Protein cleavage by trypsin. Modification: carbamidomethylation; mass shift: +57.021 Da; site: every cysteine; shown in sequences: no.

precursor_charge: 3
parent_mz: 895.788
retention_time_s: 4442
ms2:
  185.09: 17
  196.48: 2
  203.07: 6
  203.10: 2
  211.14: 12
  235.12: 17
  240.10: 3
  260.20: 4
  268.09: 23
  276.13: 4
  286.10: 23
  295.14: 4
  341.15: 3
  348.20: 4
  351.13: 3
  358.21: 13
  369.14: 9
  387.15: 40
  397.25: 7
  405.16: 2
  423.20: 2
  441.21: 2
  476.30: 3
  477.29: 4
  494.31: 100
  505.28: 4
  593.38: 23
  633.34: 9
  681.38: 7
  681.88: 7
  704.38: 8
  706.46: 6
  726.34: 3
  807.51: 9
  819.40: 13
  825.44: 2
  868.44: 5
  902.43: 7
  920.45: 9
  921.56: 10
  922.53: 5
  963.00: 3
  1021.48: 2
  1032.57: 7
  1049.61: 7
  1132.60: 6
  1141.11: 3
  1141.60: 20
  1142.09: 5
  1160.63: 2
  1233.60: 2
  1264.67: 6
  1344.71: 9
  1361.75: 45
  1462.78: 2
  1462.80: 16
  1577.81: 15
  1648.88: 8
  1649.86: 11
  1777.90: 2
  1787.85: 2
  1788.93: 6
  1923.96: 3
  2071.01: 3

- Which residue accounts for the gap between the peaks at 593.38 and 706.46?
  Spacing 113.08 -> leucine or isoleucine (L/I), residue mass 113.08.

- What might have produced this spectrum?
  DSTTPLFFQADTPSQQNTIVPHLK (near certain, 99%)

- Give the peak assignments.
  260.20 y2
397.25 y3
494.31 y4
593.38 y5
706.46 y6
807.51 y7
921.56 y8
1049.61 y9
1361.75 y12
681.38 y12²⁺
1462.80 y13
1577.81 y14
1648.88 y15
1923.96 y17
1141.11 y20²⁺
203.07 b2
405.16 b4
476.30 y4-H2O
477.29 y4-NH3
1032.57 y9-NH3
1160.63 y10-NH3
1344.71 y12-NH3
1132.60 y20-NH3²⁺
286.10 b3-H2O
387.15 b4-H2O
185.09 int PS
203.10 int TT
211.14 int PL
235.12 int PH
276.13 int FQ
348.20 int PHL
358.21 int PLF
423.20 int FFQ
441.21 int PSQQ
633.34 int PLFFQ
704.38 int PLFFQA